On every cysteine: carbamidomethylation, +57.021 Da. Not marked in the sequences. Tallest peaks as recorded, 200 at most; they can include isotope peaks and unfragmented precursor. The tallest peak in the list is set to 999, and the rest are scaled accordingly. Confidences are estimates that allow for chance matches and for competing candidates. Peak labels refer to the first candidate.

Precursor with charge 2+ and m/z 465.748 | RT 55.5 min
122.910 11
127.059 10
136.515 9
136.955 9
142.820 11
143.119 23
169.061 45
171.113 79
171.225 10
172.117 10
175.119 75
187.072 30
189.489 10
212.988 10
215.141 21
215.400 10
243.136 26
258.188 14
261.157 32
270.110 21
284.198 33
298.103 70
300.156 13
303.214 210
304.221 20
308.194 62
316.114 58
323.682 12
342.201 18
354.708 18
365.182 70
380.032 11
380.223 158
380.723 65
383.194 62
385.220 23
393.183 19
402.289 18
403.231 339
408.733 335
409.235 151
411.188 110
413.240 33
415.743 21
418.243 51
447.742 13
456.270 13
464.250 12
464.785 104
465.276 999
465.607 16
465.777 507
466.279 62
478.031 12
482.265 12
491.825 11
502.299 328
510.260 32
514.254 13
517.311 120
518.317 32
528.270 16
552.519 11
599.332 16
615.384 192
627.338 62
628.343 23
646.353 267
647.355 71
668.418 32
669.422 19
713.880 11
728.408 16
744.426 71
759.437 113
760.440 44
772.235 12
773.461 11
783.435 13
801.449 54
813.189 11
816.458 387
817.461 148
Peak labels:
y1 +R: 175.12
y2 +K(+100.02): 403.23
y3 +V: 502.30
y4 +L: 615.38
y4^2: 308.19
y5 +E: 744.43
y6 +G: 801.45
b2 +EG: 187.07
b3 +E: 316.11
b5 +LV: 528.27
y2-H2O: 385.22
y6-H2O: 783.44
b2-H2O: 169.06
b3-H2O: 298.10
b4-H2O: 411.19
b5-H2O: 510.26
internal GEL: 300.16
internal ELV: 342.20
Plausible peptides:
1. EGELVK(+100.02)R [secure, 99%]
Mods: succinylation on K6 | Formula: C39H67N11O15 | Calculated monoisotopic mass: 929.4818 Da | Share of listed intensity explained: 24% | Bond coverage: 6 of 6 | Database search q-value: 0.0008 | Source protein: ATP synthase subunit alpha, mitochondrial (ATP1, P07251) | Location: 121-127 | Taxon: Saccharomyces cerevisiae | Measured neutral mass: 929.481 Da | Order not fixed by the main ion series: none
Probably co-isolated: IGLEVDKR/2 at m/z 465.27, with b2 171.11, b3 284.20, y2 303.21, b4 413.24, y3 418.24, y4 517.31, b6 627.34, y5 646.35, y6 759.44, y7 816.46

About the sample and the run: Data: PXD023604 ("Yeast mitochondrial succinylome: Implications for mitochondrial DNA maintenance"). This one is from Saccharomyces cerevisiae. Recorded for this sample: material: mitochondria (mitoplasts); genotype: wild type; extract: anti-succinyllysine enrichment. The digest was prepared with trypsin. Fragmentation was carried out by HCD, with LTQ Orbitrap Elite as the instrument.